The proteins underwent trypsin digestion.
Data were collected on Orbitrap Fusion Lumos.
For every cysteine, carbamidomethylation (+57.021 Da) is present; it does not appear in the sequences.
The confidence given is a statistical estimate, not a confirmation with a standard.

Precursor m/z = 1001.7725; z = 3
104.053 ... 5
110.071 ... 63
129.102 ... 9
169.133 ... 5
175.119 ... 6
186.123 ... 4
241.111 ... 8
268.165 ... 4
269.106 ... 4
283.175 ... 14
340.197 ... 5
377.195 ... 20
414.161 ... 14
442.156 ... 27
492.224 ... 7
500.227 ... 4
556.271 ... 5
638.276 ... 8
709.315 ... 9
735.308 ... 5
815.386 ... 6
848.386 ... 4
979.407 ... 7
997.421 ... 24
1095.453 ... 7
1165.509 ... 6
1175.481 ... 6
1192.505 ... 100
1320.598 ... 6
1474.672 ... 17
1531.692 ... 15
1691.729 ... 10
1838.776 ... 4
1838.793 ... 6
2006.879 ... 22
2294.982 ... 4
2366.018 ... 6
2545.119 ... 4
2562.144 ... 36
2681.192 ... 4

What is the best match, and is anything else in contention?
[Acetyl]-MMHPVASSNPAFCGPGKPSCLNEDAMR - 0.99

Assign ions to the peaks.
104.053 immonium M
110.071 immonium H
175.119 y1
186.123 internal GK
241.111 internal MH-CO
268.165 internal PVA
269.106 internal MH
283.175 internal PGK
340.197 internal GPGK
377.195 y3
414.161 a3
442.156 b3
492.224 y4
556.271 internal PVASSN
638.276 b5
709.315 b6
735.308 y6
848.386 y7
979.407 b9-H2O
997.421 b9
1095.453 y9
1165.509 b11
1175.481 y10-NH3
1192.505 y10
1320.598 y11
1474.672 y13
1531.692 y14
1691.729 y15
1838.793 y16
2006.879 y18
2294.982 y21
2366.018 y22
2545.119 y24-NH3
2562.144 y24
2681.192 y25-H2O

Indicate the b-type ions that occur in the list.
b3, b5, b6, b9 and b11.

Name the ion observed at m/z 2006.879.
m/z 2006.879 is labelled y18, which refers to the last 18 residues (PAFCGPGKPSCLNEDAMR), charge 1+.